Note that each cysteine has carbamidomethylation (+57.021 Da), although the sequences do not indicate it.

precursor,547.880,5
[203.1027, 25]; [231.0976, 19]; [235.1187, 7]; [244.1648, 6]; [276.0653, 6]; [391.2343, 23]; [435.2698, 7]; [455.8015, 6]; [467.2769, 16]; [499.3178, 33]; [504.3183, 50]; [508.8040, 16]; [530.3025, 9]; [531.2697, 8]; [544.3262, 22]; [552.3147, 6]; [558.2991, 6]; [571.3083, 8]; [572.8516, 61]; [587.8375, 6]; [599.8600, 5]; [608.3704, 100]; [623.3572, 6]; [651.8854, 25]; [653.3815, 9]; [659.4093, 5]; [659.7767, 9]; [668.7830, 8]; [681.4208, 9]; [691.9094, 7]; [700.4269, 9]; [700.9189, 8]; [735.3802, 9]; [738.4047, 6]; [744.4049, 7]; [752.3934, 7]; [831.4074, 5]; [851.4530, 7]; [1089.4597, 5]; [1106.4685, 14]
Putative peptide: TECDSWSRISNPSAFSIVPRRAAK 0.90
Mods: only the fixed ones
Formula: C117H187N37O37S
Backbone bonds with an ion: 7 of 23
Precursor neutral mass: 2734.364 Da
Interpreted peaks: a2 (203.10), b2 (231.10), int. CD (276.07), y8 2+ (455.80), y13 3+ (467.28), y9 2+ (499.32), y10 2+ (572.85), y11-NH3 2+ (599.86), y11 2+ (608.37), y12 2+ (651.89), b11-H2O 2+ (659.78), b11 2+ (668.78), y6-NH3 (681.42)

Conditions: The sample was taken from Homo sapiens. Sample details: strain: U2OS; treatment: untreated; time: 0 h; extract: His10-SUMO-2 conjugate purification (denaturing). The protease here was trypsin. The method of fragmentation was HCD.